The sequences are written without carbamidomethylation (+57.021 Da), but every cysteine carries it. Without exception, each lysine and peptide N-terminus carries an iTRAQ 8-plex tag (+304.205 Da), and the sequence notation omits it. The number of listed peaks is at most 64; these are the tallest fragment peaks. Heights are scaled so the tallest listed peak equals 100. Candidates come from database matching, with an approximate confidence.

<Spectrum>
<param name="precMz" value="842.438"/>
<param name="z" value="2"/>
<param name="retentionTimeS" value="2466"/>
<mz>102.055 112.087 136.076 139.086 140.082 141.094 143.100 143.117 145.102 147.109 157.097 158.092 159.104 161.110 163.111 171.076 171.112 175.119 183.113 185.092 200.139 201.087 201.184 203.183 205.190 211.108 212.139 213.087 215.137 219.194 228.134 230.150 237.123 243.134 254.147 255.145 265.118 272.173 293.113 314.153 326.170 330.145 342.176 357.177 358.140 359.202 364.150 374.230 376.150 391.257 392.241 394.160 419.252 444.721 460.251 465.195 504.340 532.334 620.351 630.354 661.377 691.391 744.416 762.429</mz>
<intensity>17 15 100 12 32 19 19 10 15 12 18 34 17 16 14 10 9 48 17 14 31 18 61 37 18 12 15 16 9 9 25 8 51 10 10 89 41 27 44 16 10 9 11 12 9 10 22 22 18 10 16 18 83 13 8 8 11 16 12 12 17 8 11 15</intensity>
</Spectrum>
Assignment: NLETYEAVTSPR [90%]
Modifications: only the fixed ones
Formula: C66[13C]7H118N19[15N]O25
Theoretical neutral mass: 1682.8782 Da
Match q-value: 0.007
Order not shown by the fragments: Y5-E6, A7-V8
Fragment matches:
mz,ion
136.076,Imm-Y
255.145,y2-NH3
419.252,b1
175.119,y1
158.092,y1-NH3
272.173,y2
364.150,YEA internal
376.150,ETY-H2O internal
394.160,ETY internal
102.055,Imm-E
661.377,b3
532.334,b2
762.429,b4
112.087,Imm-R-NH3
630.354,y6
342.176,y3-NH3
504.340,a2
744.416,b4-H2O
391.257,a1
359.202,y3
460.251,y4
465.195,TYEA internal

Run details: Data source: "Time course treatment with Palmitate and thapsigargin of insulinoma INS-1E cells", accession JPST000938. Organism(s): Rattus rattus. Sample conditions: material: INS-1E insulinoma cells; strain: INS-1E. The protein sample was treated with trypsin for digestion. These are HCD spectra acquired on LTQ Orbitrap Velos.